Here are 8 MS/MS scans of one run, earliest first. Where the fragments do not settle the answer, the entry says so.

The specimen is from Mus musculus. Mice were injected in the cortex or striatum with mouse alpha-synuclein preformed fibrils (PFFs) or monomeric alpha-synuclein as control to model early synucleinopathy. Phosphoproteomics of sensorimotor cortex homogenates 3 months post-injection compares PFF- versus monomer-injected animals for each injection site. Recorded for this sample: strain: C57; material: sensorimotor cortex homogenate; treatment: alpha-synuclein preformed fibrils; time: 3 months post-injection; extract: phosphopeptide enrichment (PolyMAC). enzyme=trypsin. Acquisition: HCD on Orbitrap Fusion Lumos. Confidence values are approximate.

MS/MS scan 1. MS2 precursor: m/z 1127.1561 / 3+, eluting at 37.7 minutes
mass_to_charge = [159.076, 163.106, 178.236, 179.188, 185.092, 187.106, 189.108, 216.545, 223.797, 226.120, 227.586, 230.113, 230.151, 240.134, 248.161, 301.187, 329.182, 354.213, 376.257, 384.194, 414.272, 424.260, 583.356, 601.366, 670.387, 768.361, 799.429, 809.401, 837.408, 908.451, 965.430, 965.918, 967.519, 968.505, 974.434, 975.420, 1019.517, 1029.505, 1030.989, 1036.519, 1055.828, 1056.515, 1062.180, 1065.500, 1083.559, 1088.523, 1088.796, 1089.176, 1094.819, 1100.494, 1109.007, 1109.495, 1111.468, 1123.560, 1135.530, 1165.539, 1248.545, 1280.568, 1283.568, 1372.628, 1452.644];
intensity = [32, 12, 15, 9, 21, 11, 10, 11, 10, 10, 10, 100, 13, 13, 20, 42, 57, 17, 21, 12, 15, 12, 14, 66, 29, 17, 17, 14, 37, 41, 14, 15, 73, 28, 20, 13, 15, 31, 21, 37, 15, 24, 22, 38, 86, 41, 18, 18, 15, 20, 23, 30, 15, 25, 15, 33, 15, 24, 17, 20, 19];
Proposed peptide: SAAVLEEHAQEDTAQETHLSS(+79.97)PAES(+79.97)PQKTK (prob. 85%) / another sequence or form (prob. 15%)
Matched peaks:
248.161	y2
376.257	y3
601.366	y5
301.187	y5²⁺
768.361	y6
1065.500	y9
159.076	b2
230.113	b3
329.182	b4
837.408	b8
908.451	b9
1036.519	b10
1165.539	b11
1280.568	b12
1452.644	b14
974.434	b18²⁺
1030.989	b19²⁺
230.151	y2-H2O
583.356	y5-H2O
670.387	y6-H3PO4
799.429	y7-H3PO4
967.519	y9-H3PO4
424.260	b5-H2O
965.430	b18-H2O²⁺
965.918	b18-NH3²⁺
1109.007	b21-H3PO4²⁺
226.120	internal PQ
354.213	internal PQK

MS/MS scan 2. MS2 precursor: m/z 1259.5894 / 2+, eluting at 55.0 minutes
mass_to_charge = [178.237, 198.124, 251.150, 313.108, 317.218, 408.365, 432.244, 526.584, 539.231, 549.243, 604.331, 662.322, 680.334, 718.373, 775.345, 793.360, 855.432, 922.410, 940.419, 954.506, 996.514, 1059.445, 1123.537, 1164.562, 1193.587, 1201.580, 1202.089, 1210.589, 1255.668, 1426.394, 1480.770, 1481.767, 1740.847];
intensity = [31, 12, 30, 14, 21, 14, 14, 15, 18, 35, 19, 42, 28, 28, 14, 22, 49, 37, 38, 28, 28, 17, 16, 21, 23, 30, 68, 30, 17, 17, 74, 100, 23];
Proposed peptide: S(+79.97)SSSVHLMEPQTTVVHNATDGIK (prob. 50%) / SSSS(+79.97)VHLMEPQTTVVHNATDGIK (prob. 15%) / SS(+79.97)SSVHLMEPQTTVVHNATDGIK (prob. 10%) / SSS(+79.97)SVHLMEPQTTVVHNATDGIK (prob. 10%)
Same sequence; the site is what is uncertain.
Matched peaks for the first candidate:
317.218	y3
432.244	y4
604.331	y6
718.373	y7
855.432	y8
954.506	y9
1255.668	y12
1480.770	y14
1740.847	y16
680.334	b7-H3PO4
940.419	b9-H3PO4
1210.589	parent-H3PO4²⁺
1481.767	y14 isotope

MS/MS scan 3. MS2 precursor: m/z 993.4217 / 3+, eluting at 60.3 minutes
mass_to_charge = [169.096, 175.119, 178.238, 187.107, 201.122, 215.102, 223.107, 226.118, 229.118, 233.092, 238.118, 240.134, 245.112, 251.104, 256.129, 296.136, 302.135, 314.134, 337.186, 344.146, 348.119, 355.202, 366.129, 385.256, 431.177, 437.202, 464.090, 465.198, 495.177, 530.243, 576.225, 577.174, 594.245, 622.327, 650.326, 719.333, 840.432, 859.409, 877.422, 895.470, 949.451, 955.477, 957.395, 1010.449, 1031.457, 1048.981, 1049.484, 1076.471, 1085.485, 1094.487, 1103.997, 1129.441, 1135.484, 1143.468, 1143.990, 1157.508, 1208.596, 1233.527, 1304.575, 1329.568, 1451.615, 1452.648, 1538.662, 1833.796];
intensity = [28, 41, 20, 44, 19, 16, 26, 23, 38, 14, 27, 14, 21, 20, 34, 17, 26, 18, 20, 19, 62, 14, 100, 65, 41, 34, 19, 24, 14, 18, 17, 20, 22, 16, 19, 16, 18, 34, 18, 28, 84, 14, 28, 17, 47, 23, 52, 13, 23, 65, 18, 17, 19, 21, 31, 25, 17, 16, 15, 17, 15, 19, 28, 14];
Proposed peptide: YSDVEVPASVTGHSFASDGDSGTC(+57.02)S(+79.97)PLR (prob. 75%) / YSDVEVPASVTGHSFASDGDSGT(+79.97)C(+57.02)SPLR (prob. 15%) / YSDVEVPASVTGHSFASDGDS(+79.97)GTC(+57.02)SPLR (prob. 10%)
Same sequence; the site is what is uncertain.
Matched peaks for the first candidate:
175.119	y1
385.256	y3
957.395	y8
1129.441	y10
1143.468	y22²⁺
251.104	b2
366.129	b3
465.198	b4
594.245	b5
859.409	y8-H3PO4
1031.457	y10-H3PO4
1233.527	y12-H3PO4
1304.575	y13-H3PO4
1451.615	y14-H3PO4
1538.662	y15-H3PO4
1833.796	y18-H3PO4
1010.449	y20-H3PO4²⁺
1094.487	y22-H3PO4²⁺
233.092	b2-H2O
348.119	b3-H2O
576.225	b5-H2O
223.107	a2
437.202	a4
169.096	internal PA
187.107	internal SV
201.122	internal VT
215.102	internal DV
229.118	internal VE
238.118	internal PAS-H2O
256.129	internal PAS
296.136	internal TGH
302.135	internal SDV
344.146	internal DVE
431.177	internal SDVE

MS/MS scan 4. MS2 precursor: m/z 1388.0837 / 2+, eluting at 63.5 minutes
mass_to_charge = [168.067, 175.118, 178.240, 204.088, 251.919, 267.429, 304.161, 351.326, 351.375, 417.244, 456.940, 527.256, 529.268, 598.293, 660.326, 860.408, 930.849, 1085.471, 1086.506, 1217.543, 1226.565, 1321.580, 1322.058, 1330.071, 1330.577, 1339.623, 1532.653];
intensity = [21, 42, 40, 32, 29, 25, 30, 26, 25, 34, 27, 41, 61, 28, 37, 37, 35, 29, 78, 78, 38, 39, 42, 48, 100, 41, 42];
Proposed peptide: QSMS(+79.97)SQSLDKAAEDMPEAEQDLER (prob. 25%) / QS(+79.97)MSSQSLDKAAEDMPEAEQDLER (prob. 25%) / QSMSS(+79.97)QSLDKAAEDMPEAEQDLER (prob. 20%) / QSMSSQS(+79.97)LDKAAEDMPEAEQDLER (prob. 20%)
Same sequence; the site is what is uncertain.
Matched peaks for the first candidate:
175.118	y1
304.161	y2
417.244	y3
660.326	y5
860.408	y7
1086.506	y9
1217.543	y10
1532.653	y13

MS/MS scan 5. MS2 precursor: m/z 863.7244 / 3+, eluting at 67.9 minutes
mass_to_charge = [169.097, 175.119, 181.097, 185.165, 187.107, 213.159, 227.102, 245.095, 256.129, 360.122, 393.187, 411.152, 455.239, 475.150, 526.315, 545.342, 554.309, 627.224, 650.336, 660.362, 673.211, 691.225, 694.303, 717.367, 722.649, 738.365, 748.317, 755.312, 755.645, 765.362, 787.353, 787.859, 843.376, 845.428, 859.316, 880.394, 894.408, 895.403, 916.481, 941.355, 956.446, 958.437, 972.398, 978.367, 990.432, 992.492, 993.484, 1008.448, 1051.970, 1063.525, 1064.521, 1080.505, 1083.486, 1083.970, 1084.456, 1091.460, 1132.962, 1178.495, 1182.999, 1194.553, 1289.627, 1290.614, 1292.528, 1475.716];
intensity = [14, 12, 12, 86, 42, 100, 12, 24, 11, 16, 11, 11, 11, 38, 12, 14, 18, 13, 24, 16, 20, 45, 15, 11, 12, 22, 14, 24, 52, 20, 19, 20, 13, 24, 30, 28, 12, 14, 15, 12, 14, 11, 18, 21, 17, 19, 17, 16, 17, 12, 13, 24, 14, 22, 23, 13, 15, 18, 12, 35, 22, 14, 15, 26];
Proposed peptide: LVLPM(+15.99)DDSEPALNSLDDTRHS(+79.97)PA (prob. 95%)
Matched peaks:
187.107	y2
748.317	y6
978.367	y8
1091.460	y9
1178.495	y10
1292.528	y11
787.353	y14²⁺
895.403	y16²⁺
755.312	y20³⁺
213.159	b2
169.097	y2-H2O
256.129	y3-H3PO4
393.187	y4-H3PO4
650.336	y6-H3PO4
765.362	y7-H3PO4
880.394	y8-H3PO4
993.484	y9-H3PO4
1080.505	y10-H3PO4
1194.553	y11-H3PO4
694.303	y12-H2O²⁺
1475.716	y14-H3PO4
738.365	y14-H3PO4²⁺
843.376	y15-NH3²⁺
1083.486	y20-H3PO4²⁺
185.165	a2
227.102	internal EP
245.095	internal PM(+15.99)
360.122	internal PM(+15.99)D
475.150	internal PM(+15.99)DD
691.225	internal PM(+15.99)DDSE
755.645	y20³⁺ isotope
787.859	y14²⁺ isotope

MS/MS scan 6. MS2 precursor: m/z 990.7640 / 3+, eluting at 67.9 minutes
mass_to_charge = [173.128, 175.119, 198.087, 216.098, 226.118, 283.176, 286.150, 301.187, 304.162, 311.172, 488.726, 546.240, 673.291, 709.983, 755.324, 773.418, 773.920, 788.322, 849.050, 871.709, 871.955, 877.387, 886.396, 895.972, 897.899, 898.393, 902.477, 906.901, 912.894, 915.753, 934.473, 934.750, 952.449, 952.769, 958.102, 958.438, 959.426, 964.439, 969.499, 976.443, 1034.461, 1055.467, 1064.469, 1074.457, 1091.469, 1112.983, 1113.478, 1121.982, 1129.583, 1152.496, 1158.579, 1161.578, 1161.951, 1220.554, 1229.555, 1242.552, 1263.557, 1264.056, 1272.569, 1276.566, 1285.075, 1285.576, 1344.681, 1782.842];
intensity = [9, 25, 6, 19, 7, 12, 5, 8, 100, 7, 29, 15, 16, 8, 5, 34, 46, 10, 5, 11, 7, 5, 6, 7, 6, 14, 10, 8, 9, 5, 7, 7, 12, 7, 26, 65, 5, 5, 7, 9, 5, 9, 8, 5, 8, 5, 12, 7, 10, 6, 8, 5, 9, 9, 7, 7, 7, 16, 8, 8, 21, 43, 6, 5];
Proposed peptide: AGSISTLDSLDFARYS(+79.97)DDGNRETDER (prob. 80%) / AGSISTLDS(+79.97)LDFARYSDDGNRETDER (prob. 5%)
Same sequence; the site is what is uncertain.
Matched peaks for the first candidate:
175.119	y1
304.162	y2
976.443	y8
488.726	y8²⁺
1091.469	y9
546.240	y9²⁺
216.098	b3
1276.566	b23²⁺
286.150	y2-H2O
958.438	y8-H2O
959.426	y8-NH3
1074.457	y9-NH3
906.901	y15-H3PO4²⁺
1064.469	y18-H3PO4²⁺
1121.982	y19-H3PO4²⁺
1272.569	y22-H3PO4²⁺
198.087	b3-H2O
311.172	b4-H2O
1034.461	b20-H3PO4²⁺
1152.496	b21-H2O²⁺
1285.075	b24-H3PO4²⁺
958.102	parent-H3PO4³⁺
1285.576	b24-H3PO4²⁺ isotope

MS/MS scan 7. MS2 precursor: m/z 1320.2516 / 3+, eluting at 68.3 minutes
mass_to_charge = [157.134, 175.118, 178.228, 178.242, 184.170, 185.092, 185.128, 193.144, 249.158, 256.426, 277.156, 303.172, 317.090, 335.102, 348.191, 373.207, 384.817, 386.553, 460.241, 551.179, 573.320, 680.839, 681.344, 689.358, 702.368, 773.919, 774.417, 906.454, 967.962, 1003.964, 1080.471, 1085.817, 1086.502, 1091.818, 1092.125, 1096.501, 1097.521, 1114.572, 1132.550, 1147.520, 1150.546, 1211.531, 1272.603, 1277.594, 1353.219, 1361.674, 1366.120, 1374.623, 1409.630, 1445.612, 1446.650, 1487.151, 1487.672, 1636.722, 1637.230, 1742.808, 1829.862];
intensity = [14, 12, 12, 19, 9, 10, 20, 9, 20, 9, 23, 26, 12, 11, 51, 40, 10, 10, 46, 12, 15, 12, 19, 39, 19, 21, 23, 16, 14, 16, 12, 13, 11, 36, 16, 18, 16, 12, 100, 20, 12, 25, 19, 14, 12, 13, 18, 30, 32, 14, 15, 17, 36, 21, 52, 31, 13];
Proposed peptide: ALYLEPSDGVS(+79.97)PTQETGEAQSQDDERSALDVASEQR (prob. 25%) / ALYLEPSDGVSPTQETGEAQS(+79.97)QDDERSALDVASEQR (prob. 15%) / ALYLEPSDGVSPT(+79.97)QETGEAQSQDDERSALDVASEQR (prob. 5%) / ALYLEPSDGVSPTQET(+79.97)GEAQSQDDERSALDVASEQR (prob. 5%) / another sequence or form (prob. 50%)
Same sequence; the site is what is uncertain.
Matched peaks for the first candidate:
175.118	y1
303.172	y2
689.358	y6
680.839	y12²⁺
1636.722	y30²⁺
185.128	b2
348.191	b3
774.417	b7
157.134	a2
681.344	y12²⁺ isotope
1637.230	y30²⁺ isotope

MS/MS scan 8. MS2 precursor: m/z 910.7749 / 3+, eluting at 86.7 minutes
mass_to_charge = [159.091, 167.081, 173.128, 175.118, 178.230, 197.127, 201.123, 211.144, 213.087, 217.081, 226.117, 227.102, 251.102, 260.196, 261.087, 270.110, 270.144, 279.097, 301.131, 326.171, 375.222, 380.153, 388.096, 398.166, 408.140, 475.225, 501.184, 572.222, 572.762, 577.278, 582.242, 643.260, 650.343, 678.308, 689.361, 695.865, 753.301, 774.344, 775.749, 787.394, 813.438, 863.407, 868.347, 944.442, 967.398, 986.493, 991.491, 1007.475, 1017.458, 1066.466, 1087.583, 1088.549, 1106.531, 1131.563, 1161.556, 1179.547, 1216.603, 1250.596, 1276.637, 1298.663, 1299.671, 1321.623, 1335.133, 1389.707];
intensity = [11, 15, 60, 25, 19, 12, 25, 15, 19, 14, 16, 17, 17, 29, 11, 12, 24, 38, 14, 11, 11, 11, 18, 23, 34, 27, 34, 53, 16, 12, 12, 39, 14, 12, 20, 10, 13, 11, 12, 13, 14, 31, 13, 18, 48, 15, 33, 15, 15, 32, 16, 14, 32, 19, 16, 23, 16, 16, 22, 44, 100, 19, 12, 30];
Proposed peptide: SLS(+79.97)TSGESLYHVLGLDKNATSDDIK (prob. 60%) / SLST(+79.97)SGESLYHVLGLDKNATSDDIK (prob. 20%) / another sequence or form (prob. 20%)
Same sequence; the site is what is uncertain.
Matched peaks for the first candidate:
260.196	y2
375.222	y3
577.278	y5
863.407	y8
991.491	y9
1106.531	y10
1276.637	y12
1389.707	y13
813.438	y15²⁺
1131.563	y21²⁺
201.123	b2
986.493	y18-NH3²⁺
1216.603	y23-H3PO4²⁺
270.144	b3-H3PO4
1007.475	b10-H3PO4
572.762	b11-H3PO4²⁺
173.128	a2